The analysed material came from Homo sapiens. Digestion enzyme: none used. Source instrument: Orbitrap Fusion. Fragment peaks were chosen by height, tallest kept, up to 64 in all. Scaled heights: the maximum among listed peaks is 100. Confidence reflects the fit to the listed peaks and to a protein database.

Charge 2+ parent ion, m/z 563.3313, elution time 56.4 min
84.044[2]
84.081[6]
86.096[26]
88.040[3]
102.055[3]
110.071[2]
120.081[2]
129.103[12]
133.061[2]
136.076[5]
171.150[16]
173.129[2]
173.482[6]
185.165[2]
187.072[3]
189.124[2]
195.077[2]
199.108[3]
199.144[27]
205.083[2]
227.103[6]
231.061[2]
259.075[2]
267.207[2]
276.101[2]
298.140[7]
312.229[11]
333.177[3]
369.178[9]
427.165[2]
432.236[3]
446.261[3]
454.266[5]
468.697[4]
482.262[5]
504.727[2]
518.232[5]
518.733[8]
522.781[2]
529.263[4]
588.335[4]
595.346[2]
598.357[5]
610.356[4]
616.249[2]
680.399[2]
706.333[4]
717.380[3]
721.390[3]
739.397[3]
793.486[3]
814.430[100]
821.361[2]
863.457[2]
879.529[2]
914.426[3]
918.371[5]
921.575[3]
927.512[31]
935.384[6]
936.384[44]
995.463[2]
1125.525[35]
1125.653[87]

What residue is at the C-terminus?
Glycine (G).

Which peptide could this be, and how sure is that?
1. VVIPEAALKEG 0.99

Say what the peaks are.
205.083 -> y2; 333.177 -> y3; 446.261 -> y4; 588.335 -> y6; 717.380 -> y7; 814.430 -> y8; 927.512 -> y9; 199.144 -> b2; 312.229 -> b3; 680.399 -> b7; 793.486 -> b8; 921.575 -> b9; 187.072 -> y2-H2O; 171.150 -> a2; 1125.653 -> precursor; 199.108 -> int(PE-CO); 227.103 -> int(PE); 298.140 -> int(PEA); 369.178 -> int(PEAA); 482.262 -> int(PEAAL); 610.356 -> int(PEAALK); 84.044 -> imm(E-H2O); 84.081 -> imm(K-NH3); 86.096 -> imm(L/I); 102.055 -> imm(E)